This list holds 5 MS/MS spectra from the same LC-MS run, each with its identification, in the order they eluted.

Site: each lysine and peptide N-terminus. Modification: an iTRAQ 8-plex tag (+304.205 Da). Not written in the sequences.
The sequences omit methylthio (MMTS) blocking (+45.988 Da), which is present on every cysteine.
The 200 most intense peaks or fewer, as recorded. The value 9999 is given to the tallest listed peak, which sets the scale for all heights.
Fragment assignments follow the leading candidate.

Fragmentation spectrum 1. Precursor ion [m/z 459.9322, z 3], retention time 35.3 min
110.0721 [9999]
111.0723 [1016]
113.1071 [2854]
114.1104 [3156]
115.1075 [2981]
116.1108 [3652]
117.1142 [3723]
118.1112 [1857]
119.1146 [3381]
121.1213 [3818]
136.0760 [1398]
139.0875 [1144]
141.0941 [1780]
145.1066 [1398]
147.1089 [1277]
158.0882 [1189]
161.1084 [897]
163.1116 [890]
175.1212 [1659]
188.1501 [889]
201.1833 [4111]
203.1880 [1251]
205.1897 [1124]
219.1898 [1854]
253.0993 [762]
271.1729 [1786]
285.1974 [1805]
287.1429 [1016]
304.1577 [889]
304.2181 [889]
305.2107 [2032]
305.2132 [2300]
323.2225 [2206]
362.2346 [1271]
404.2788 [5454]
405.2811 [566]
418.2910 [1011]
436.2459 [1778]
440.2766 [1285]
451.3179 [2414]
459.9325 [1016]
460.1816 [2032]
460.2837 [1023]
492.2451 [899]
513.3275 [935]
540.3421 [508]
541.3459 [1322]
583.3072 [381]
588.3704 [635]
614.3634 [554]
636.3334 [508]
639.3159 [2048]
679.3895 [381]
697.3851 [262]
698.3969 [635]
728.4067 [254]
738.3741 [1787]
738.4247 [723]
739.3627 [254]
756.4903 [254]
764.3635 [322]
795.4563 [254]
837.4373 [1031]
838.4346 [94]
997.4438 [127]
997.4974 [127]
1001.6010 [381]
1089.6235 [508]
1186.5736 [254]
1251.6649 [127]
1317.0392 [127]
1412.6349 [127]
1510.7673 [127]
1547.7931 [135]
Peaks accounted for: 175.12 [y1], 304.16 [y2], 492.25 [y4], 639.32 [y5], 738.37 [y6], 837.44 [y7], 404.28 [b1], 541.35 [b2], 271.17 [b2++], 459.93 [prec+++], 110.07 [Imm-H], 305.21 [tag ion], 113.11 [reporter ion], 114.11 [reporter ion], 115.11 [reporter ion], 116.11 [reporter ion], 117.11 [reporter ion], 118.11 [reporter ion], 119.11 [reporter ion], 121.12 [reporter ion], 405.28 [b1 13C], 838.43 [y7 13C]
Matches: {"VHVVFSTER": 0.99}

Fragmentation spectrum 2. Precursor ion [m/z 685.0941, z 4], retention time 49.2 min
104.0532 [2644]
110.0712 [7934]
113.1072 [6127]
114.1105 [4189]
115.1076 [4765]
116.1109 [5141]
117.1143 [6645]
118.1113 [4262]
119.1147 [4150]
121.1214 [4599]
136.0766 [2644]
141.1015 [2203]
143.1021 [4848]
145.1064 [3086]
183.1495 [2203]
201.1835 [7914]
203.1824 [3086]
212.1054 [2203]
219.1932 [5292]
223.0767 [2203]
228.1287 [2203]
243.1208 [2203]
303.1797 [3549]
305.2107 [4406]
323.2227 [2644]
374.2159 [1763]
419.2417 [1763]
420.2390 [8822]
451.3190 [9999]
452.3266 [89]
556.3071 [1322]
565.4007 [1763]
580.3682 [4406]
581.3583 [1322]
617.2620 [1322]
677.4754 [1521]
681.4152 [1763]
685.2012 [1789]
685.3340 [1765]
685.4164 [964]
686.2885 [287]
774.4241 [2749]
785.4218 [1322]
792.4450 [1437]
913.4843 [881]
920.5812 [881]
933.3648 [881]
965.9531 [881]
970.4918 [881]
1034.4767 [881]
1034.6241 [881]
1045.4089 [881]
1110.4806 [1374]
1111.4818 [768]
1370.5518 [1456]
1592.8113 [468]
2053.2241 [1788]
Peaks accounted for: 451.32 [y1], 580.37 [y2], 681.42 [y3], 420.24 [b1], 617.26 [b8++], 1370.55 [b9], 792.45 [y4-NH3], 110.07 [Imm-H], 305.21 [tag ion], 113.11 [reporter ion], 114.11 [reporter ion], 115.11 [reporter ion], 116.11 [reporter ion], 117.11 [reporter ion], 118.11 [reporter ion], 119.11 [reporter ion], 121.12 [reporter ion], 452.33 [y1 13C]
Matches: {"DPDDHTVCHLLFANQTEK": 0.90}

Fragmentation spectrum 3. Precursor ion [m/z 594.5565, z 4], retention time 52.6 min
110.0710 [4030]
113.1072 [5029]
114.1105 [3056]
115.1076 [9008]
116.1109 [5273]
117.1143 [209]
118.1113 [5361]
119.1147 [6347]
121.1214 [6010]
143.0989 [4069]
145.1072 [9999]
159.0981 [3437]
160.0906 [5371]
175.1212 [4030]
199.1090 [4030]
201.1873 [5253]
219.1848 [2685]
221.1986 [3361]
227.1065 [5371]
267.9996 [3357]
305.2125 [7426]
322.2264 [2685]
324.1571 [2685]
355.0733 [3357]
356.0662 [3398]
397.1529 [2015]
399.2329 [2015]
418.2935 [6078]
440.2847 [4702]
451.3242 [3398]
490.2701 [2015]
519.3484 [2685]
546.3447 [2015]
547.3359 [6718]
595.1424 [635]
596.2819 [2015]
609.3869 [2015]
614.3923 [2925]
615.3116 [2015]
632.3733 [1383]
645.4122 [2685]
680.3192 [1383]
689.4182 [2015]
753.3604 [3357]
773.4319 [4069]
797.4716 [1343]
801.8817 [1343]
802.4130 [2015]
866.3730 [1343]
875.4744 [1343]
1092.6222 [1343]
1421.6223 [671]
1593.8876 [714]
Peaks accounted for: 175.12 [y1], 615.31 [y11++], 753.36 [y13++], 801.88 [y14++], 418.29 [b1], 547.34 [b2], 773.43 [b4], 519.35 [a2], 305.21 [tag ion], 113.11 [reporter ion], 114.11 [reporter ion], 115.11 [reporter ion], 116.11 [reporter ion], 117.11 [reporter ion], 118.11 [reporter ion], 119.11 [reporter ion], 121.12 [reporter ion]
Matches: {"IEPEPFENCLLRPGSPAR": 0.90}

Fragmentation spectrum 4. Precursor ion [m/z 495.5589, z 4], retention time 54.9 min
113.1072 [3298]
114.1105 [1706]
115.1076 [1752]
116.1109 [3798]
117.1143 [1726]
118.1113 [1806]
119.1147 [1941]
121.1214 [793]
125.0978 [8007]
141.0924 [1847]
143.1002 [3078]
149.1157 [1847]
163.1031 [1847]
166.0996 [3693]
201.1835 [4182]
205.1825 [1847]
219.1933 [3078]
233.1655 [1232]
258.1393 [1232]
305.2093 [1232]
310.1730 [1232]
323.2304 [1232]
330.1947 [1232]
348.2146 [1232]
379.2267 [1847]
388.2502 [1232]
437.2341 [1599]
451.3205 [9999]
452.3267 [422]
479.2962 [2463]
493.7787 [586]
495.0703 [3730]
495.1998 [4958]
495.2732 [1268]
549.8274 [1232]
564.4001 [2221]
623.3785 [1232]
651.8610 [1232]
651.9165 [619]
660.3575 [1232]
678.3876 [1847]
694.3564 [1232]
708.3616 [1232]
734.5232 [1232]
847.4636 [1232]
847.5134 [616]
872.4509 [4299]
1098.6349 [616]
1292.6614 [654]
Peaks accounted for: 451.32 [y1], 564.40 [y2], 379.23 [b4++], 1098.63 [b7], 549.83 [b7++], 651.86 [b9++], 305.21 [tag ion], 113.11 [reporter ion], 114.11 [reporter ion], 115.11 [reporter ion], 116.11 [reporter ion], 117.11 [reporter ion], 118.11 [reporter ion], 119.11 [reporter ion], 121.12 [reporter ion], 452.33 [y1 13C]
Matches: {"TLHTDILFGLIK": 0.90}

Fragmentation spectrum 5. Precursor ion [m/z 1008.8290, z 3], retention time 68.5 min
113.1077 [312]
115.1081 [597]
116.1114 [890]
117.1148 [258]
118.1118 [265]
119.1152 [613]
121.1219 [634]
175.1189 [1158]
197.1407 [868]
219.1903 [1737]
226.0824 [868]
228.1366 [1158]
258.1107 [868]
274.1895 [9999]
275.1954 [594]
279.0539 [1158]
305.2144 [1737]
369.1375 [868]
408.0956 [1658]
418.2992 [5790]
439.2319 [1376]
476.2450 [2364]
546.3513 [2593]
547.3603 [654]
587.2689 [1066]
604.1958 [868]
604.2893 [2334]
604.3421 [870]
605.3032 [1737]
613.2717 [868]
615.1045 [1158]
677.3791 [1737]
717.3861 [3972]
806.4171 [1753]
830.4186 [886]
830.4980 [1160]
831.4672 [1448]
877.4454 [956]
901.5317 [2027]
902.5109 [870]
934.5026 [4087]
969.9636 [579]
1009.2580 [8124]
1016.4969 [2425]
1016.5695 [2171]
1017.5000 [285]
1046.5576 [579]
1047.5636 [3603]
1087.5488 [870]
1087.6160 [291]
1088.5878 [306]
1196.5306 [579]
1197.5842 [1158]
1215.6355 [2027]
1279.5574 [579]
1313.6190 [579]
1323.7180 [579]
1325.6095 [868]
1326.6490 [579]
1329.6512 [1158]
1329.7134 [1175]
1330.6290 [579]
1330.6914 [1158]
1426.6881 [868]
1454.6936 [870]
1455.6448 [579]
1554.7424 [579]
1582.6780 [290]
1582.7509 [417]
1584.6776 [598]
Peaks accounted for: 175.12 [y1], 274.19 [y2], 476.25 [y4], 717.39 [y6], 1215.64 [y11], 1329.65 [y12], 418.30 [b1], 546.35 [b2], 934.50 [b6], 1047.56 [b7], 1325.61 [b9], 1582.75 [b11], 587.27 [y5-NH3], 305.21 [tag ion], 113.11 [reporter ion], 115.11 [reporter ion], 116.11 [reporter ion], 117.11 [reporter ion], 118.11 [reporter ion], 119.12 [reporter ion], 121.12 [reporter ion], 275.20 [y2 13C]
Matches: {"LQMEAGLCEEQLNQADALLQSDVR": 0.99}

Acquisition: Sample organism: Homo sapiens. Sample conditions: strain: Calu-3; material: cells. Digest: trypsin. Spectra were acquired on TripleTOF 5600.